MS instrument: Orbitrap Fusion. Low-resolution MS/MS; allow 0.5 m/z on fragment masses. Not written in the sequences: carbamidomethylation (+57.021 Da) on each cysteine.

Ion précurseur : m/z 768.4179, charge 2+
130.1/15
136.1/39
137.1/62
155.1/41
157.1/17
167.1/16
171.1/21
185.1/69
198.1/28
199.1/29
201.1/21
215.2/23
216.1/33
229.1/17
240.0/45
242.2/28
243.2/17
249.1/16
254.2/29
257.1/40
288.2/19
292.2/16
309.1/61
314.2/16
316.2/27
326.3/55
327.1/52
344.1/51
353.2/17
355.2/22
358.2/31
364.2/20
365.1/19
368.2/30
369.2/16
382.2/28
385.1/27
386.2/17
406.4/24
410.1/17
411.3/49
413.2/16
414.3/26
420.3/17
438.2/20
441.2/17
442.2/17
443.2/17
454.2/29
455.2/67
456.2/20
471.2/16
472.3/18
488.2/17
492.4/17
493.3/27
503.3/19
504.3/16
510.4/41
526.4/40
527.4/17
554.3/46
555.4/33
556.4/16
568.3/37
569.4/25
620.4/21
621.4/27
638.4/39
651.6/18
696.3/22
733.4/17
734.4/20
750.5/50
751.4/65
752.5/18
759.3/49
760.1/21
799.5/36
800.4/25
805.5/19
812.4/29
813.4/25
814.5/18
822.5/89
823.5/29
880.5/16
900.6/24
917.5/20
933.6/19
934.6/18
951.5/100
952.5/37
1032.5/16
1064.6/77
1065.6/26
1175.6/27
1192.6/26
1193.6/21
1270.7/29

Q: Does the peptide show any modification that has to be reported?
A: The answer is yes: a heavy SILAC label on K13.

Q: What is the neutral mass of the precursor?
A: 1534.821 Da, obtained as 2 × (m/z − 1.00728).

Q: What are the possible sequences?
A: QSQQLEALQQQVK(+8)
Confidence in the match: confident

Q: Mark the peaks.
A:
951.5 → y8
822.5 → y7
1064.6 → y9
455.2 → b4-NH3
751.4 → y6
137.1 → y1-H2O
344.1 → b3
759.3 → p-H2O++
155.1 → y1
510.4 → y4
638.4 → y5
568.3 → b5-NH3
952.5 → y8 isotope
216.1 → b2
254.2 → y2
199.1 → b2-NH3
454.2 → b4-H2O
823.5 → y7 isotope
382.2 → y3
198.1 → b2-H2O
316.2 → a3
493.3 → y4-NH3
1175.6 → y10-NH3
1065.6 → y9 isotope
1192.6 → y10
696.3 → b6-H2O
620.4 → y5-H2O
1193.6 → y10 isotope
734.4 → y6-NH3
456.2 → b4-NH3 isotope
364.2 → y3-H2O
805.5 → y7-NH3
472.3 → b4
752.5 → y6 isotope
880.5 → b8-H2O